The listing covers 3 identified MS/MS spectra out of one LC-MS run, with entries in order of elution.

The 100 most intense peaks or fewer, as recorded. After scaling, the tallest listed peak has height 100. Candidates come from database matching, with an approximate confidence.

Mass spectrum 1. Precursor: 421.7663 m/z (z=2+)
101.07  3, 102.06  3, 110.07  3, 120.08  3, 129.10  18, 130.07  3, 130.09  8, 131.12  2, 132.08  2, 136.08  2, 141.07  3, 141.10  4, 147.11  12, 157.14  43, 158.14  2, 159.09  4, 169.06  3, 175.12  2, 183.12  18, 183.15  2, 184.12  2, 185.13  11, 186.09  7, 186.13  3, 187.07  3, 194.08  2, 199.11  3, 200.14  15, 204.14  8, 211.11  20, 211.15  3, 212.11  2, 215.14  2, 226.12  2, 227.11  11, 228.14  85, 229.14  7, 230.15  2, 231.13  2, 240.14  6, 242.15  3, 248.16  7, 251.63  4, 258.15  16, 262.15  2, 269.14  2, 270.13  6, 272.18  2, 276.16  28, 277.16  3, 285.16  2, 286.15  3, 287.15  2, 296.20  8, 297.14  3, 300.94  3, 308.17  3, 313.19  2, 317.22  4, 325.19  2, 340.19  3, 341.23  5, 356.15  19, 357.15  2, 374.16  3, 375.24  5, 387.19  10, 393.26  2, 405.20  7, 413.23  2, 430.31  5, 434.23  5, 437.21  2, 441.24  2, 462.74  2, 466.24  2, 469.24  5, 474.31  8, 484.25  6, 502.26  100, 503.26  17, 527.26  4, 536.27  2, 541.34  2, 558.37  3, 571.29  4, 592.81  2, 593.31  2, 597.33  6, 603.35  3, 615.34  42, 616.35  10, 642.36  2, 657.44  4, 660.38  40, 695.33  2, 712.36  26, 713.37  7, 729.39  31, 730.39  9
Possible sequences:
#1 ANVQLIGK (prob. 90%)
Share of listed intensity explained: 9% | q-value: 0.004 | Protein: BMC domain-containing protein (eutM, A0A1D2LKC2) | Protein positions: 27-34 | Organism: Brochothrix thermosphacta
Marked peaks:
y1-H2O 129.10
y1 147.11
y1-NH3 130.09
y2 204.14
b2 186.09
y4 430.31
y3 317.22
y6 657.44
b2-NH3 169.06
imm. Q 101.07
y2-H2O 186.13
y5 558.37
y5-NH3 541.34
b3 285.16

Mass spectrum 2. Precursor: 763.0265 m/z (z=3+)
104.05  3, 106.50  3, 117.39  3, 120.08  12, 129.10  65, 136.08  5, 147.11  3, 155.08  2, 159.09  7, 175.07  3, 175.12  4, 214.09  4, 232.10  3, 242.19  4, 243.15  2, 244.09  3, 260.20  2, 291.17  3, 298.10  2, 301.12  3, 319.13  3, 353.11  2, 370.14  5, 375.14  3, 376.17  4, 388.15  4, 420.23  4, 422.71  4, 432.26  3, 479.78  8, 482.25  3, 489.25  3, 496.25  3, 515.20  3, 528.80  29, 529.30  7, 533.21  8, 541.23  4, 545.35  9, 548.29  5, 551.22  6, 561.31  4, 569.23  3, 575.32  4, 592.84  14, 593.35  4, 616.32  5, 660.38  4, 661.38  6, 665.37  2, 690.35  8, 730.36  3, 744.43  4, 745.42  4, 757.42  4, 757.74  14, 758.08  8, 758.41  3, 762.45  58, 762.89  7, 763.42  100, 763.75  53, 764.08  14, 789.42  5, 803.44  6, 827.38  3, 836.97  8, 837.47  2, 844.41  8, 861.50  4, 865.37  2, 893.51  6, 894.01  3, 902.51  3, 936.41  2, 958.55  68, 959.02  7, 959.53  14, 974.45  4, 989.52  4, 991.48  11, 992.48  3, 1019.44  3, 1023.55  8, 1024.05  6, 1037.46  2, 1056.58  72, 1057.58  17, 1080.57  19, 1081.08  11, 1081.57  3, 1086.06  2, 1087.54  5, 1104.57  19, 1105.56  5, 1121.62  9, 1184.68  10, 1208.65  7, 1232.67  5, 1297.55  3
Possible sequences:
#1 RTFC[Carbamidomethyl]DANATMEWIDGNIGSK isolated at M+1 (prob. 90%)
Share of listed intensity explained: 14% | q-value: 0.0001 | Protein: Fe-S cluster assembly protein SufB (sufB, A0A1D2KL64) | Protein positions: 275-294 | Organism: Brochothrix thermosphacta
Marked peaks:
y1-H2O 129.10
imm. F 120.08
y7 690.35
imm. W 159.09
y8 803.44
y9 989.52
y6 575.32
b6²⁺ 376.17
b11 1297.55
y1 147.11
imm. M 104.05
y3 291.17
b8 936.41
b9 1037.46
b7 865.37

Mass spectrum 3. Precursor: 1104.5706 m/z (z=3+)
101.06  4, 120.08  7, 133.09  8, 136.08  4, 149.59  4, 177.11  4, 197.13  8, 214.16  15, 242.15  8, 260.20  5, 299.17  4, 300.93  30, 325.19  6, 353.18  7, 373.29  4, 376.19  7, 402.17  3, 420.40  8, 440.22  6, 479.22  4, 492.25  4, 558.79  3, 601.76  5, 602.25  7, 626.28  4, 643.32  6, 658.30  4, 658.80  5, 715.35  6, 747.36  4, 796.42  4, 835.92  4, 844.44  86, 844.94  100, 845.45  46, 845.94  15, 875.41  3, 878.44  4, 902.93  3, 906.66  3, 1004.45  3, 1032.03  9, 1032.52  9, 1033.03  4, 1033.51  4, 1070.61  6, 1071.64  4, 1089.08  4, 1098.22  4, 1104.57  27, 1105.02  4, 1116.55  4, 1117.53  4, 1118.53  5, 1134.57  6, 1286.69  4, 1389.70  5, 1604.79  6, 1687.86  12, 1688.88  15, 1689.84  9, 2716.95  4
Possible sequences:
#1 QLGASGESYQLIFLDPPYNFHEMDALLIK isolated at M+2 (prob. 90%)
Share of listed intensity explained: 66% | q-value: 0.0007 | Protein: 16S rRNA (Guanine(966)-N(2))-methyltransferase RsmD (rsmD, A0A1D2KPV4) | Protein positions: 106-134 | Organism: Brochothrix thermosphacta
Marked peaks:
y14²⁺ M+1 844.94
y14²⁺ 844.44
y14²⁺ M+2 845.45
a2 214.16
y14²⁺ M+3 845.94
y14 1687.86
y17²⁺ M+1 1032.52
y17²⁺ 1032.03
b2 242.15
b4-NH3 353.18
FLD internal 376.19
imm. F 120.08
b15-H2O 1604.79
b5-NH3 440.22
b11 1134.57
b7 643.32
y2 260.20
b11-NH3 M+1 1118.53
y23-H2O²⁺ 1389.70
b3 299.17
y17²⁺ M+2 1033.03
imm. Y 136.08
y3 373.29
b7-NH3 626.28
y14-NH3²⁺ 835.92
SYQL internal 492.25
b11-H2O 1116.55
prec-NH3³⁺ 1098.22
b11-NH3 1117.53
b10-NH3 1004.45
b9-H2O 875.41

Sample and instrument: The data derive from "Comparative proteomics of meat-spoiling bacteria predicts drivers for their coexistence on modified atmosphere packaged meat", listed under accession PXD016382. Conditions of this sample: material: bacterial cells; medium: meat simulation medium; time: exponential growth phase. Enzyme used for proteolysis: trypsin. The instrument was Q Exactive HF-X, and the fragmentation method was HCD.